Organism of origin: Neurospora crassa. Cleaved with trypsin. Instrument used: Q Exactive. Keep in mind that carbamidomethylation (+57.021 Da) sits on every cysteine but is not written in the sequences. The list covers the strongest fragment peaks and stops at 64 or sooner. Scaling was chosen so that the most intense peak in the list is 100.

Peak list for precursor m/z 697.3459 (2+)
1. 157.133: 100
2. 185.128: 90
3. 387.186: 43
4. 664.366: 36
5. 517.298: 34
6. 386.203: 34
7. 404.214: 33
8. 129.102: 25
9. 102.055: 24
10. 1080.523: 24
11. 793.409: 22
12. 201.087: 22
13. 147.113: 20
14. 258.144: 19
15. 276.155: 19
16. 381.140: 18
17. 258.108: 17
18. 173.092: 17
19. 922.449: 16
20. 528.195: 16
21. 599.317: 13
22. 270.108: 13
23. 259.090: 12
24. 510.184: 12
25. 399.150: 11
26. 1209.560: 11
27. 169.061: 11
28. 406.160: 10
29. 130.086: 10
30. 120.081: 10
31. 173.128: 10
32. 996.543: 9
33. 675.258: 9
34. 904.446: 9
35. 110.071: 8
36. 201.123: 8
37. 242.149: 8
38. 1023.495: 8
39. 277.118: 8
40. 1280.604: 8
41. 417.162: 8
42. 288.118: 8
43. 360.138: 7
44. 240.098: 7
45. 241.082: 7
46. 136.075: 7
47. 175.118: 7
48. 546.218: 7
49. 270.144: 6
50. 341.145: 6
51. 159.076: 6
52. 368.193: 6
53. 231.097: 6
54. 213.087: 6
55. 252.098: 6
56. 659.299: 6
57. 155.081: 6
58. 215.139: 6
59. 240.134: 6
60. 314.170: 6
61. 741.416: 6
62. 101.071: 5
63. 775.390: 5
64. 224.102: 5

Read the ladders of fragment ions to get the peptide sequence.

For precursor m/z 697.3459 and charge 2+: neutral mass 1392.677 Da.

y ions: C-terminus first, starting mass water plus a proton (19.018):
y1 147.113: +128.095 = K
y2 276.155: +129.042 = E
y3 404.214: +128.059 = Q
y4 517.298: +113.084 = L/I
y5 664.366: +147.068 = F
y6 793.409: +129.043 = E
y7 922.449: +129.040 = E
y8 1023.495: +101.046 = T
y9 1080.523: +57.028 = G
y10 1209.560: +129.037 = E
y11 1280.604: +71.044 = A
Remaining mass between the last y ion and MH+: 113.08 = L/I

Take a proton (1.007) as the start and read the b series from the N-terminus:
b2 185.128: +184.121 = a gap that fits A + L/I (order open)
b3 314.170: +129.042 = E

Spectrum assigned to IAEGTEEFIQEK (calc. 1392.677 Da). The ladders do not distinguish L from I.

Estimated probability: 0.99
Peak identities:
mz,ion
147.11,y1+
276.16,y2+
404.21,y3+
517.30,y4+
664.37,y5+
793.41,y6+
922.45,y7+
1023.50,y8+
1080.52,y9+
1209.56,y10+
1280.60,y11+
185.13,b2+
314.17,b3+
129.10,y1-H2O+
130.09,y1-NH3+
258.14,y2-H2O+
386.20,y3-H2O+
387.19,y3-NH3+
775.39,y6-H2O+
904.45,y7-H2O+
157.13,a2+
159.08,internal GT
173.09,internal AE-CO
201.09,internal AE
213.09,internal TE-H2O
231.10,internal TE
240.10,internal QE-H2O
241.08,internal EE-H2O
242.15,internal IQ
258.11,internal QE
259.09,internal EE
270.11,internal EGT-H2O
277.12,internal EF
288.12,internal EGT
360.14,internal TEE
406.16,internal EEF
417.16,internal EGTE
101.07,imm Q
102.06,imm E
120.08,imm F